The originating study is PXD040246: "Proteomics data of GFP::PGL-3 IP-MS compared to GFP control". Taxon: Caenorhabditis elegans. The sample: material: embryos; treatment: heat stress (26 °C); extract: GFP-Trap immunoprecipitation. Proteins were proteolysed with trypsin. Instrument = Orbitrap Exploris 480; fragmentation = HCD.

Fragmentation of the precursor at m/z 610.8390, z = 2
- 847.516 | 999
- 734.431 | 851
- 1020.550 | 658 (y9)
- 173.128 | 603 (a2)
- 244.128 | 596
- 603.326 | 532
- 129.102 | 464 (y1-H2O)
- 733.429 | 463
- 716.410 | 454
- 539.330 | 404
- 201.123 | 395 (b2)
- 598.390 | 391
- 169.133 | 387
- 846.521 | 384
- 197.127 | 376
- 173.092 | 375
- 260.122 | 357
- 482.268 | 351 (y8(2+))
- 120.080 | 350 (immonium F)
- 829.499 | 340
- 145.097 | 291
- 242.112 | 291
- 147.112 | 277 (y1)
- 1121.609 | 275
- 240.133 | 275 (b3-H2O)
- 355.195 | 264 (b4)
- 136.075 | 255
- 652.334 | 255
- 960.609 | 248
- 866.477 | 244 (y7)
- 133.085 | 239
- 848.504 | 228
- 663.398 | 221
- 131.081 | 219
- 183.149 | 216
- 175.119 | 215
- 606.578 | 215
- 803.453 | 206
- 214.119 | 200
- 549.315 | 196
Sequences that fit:
1. VTGPTLFNMLK (prob. 99%)
Chemical formula: C56H93N13O15S | Bond coverage: 4 of 10 | Residues the ladder does not order: V1-T2, T5-L10